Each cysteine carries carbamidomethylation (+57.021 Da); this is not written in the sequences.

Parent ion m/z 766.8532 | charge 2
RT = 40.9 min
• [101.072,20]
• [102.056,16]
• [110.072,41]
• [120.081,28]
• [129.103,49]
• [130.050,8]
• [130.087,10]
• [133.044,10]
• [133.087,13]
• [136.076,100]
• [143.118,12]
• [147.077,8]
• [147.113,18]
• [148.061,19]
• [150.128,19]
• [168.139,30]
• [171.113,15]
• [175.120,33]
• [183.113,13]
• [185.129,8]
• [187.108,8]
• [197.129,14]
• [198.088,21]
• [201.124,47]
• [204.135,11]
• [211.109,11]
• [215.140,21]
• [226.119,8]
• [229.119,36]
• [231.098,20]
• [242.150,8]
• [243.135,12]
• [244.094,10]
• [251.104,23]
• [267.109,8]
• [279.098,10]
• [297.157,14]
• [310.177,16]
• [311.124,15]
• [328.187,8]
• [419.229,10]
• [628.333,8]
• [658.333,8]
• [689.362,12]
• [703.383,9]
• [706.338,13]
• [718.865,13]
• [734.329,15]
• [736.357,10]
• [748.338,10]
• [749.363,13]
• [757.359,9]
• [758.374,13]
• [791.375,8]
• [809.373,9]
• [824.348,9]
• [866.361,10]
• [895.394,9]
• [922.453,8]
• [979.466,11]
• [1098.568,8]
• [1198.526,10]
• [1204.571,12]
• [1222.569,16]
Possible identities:
1) EVVAGSHELGQDYE (99%)
Chemical formula: C65H97N17O26; Calculated monoisotopic mass: 1531.6791 Da; Precursor error: +8.3 ppm; From protein: Spectrin beta chain, non-erythrocytic 1 (SPTBN1, Q01082); Location: 1718-1731; Taxon: Homo sapiens; Termini: one end was not made by the enzyme
Labelled peaks:
| m/z | ion |
|---|---|
| 101.07 | imm. Q |
| 102.06 | a1 |
| 110.07 | imm. H |
| 130.05 | y1-H2O |
| 136.08 | imm. Y |
| 148.06 | y1 |
| 201.12 | a2 |
| 211.11 | b2-H2O |
| 229.12 | b2 |
| 310.18 | b3-H2O |
| 311.12 | y2 |
| 328.19 | b3 |
| 791.38 | b8-H2O |
| 809.37 | b8 |
| 922.45 | b9 |
| 979.47 | b10 |
| 1204.57 | b12-H2O |
| 1222.57 | b12 |

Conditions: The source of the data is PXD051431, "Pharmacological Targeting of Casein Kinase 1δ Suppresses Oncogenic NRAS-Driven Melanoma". Sample source (organism): Homo sapiens. Experimental condition: strain: SK-MEL-103; material: cells; treatment: bait: FLAG-S-NRAS Q61R; extract: tandem affinity purification (anti-FLAG then S-protein). Proteins were subjected to digestion with trypsin. The peptide ions were fragmented by HCD; the mass spectrometer was Q Exactive.